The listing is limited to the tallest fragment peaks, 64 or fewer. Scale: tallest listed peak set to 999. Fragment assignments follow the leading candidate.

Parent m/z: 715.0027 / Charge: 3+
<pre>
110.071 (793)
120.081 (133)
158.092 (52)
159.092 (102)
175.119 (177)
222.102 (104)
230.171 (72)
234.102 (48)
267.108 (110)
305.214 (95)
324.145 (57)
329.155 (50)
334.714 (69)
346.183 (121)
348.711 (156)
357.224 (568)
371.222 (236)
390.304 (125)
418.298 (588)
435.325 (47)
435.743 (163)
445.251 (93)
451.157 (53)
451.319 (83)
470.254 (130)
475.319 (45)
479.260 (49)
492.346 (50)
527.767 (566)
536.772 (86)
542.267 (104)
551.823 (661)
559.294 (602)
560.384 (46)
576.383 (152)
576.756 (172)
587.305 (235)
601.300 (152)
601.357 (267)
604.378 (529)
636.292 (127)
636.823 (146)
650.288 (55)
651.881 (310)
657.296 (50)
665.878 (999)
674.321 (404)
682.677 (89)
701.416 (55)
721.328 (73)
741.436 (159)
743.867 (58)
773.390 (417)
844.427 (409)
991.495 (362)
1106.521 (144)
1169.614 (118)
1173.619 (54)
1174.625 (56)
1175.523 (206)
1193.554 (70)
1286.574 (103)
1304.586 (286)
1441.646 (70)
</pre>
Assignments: 175.119 y1, 346.183 y3, 445.251 y4, 559.294 y5, 674.321 y6, 773.390 y7, 844.427 y8, 991.495 y9, 1106.521 y10, 418.298 b1, 604.378 b2, 741.436 b3, 371.222 b3^2, 435.743 b4^2, 576.756 b6^2, 650.288 b7^2, 158.092 y1-NH3, 329.155 y3-NH3, 542.267 y5-NH3, 657.296 y6-NH3, 1304.586 y12-H3PO4, 1441.646 y13-H3PO4, 721.328 y13-H3PO4^2, 470.254 b5-H3PO4^2, 527.767 b6-H3PO4^2, 601.300 b7-H3PO4^2, 636.823 b8-H3PO4^2, 743.867 b10-H3PO4^2, 390.304 a1, 576.383 a2, 267.108 int HE, 324.145 int WH, 110.071 immonium H, 120.081 immonium F, 159.092 immonium W, 305.214 intact tag
Best hit: [+304.2071]-LWHES[+79.9663]DFAVDNVGNR
How sure: 0.99
Mods: a TMTpro tag on the N-terminus and phosphorylation on S5 | Theoretical neutral mass: 2141.9856 Da | Mass error: +0.3 ppm | Matched intensity: 62% | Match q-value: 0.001 | Protein: G patch domain-containing protein 2 (GPATCH2, Q9NW75) | Residues: 142-156 | Measured neutral mass: 2141.986 Da | Stretches of unproven order: G13-N14

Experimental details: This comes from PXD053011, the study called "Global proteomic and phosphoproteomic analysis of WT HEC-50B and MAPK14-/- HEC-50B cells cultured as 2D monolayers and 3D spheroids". The sample was prepared from Homo sapiens. Sample details: strain: HEC-50B; material: cells; time: 12 days culture; extract: phosphopeptides (Fe-NTA enrichment); mixed conditions: wild type and MAPK14 knockout, 2D monolayer and 3D spheroid; fraction: 1. Digestion enzyme: trypsin. Run on Orbitrap Exploris 480, fragmented with HCD.